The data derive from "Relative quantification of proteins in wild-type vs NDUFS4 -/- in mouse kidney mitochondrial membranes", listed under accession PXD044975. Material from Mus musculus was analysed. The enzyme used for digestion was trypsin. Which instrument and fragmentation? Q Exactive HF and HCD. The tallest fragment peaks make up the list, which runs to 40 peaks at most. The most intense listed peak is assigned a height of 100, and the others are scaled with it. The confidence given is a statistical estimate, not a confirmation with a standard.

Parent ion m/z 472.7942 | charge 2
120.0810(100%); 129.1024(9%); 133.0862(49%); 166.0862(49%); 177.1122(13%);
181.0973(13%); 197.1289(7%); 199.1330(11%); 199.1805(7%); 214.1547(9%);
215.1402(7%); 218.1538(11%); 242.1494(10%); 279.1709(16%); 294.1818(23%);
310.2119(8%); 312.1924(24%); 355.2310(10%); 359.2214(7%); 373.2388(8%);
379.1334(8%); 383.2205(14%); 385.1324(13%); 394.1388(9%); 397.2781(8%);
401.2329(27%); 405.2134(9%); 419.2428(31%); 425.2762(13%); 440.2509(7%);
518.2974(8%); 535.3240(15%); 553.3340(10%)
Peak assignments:
166.0862: y1
279.1709: y2
242.1494: b2
440.2509: b4
553.3340: b5
535.3240: b5-H2O
214.1547: a2
294.1818: int. LPT-H2O
312.1924: int. LPT
425.2762: int. LPTL
120.0810: imm(F)
Peptide: QLPTLILF
Probability: 99%
Modified residues: none
Molecular formula: C47H77N9O11
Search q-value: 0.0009
Protein: Thioredoxin-related transmembrane protein 2 (Tmx2, Q9D710)
Protein positions: 216-223
Species: Mus musculus
Observed mass: 943.574 Da
Termini: one end was not made by the enzyme
Residues the ladder does not order: Q1-L2, P3-T4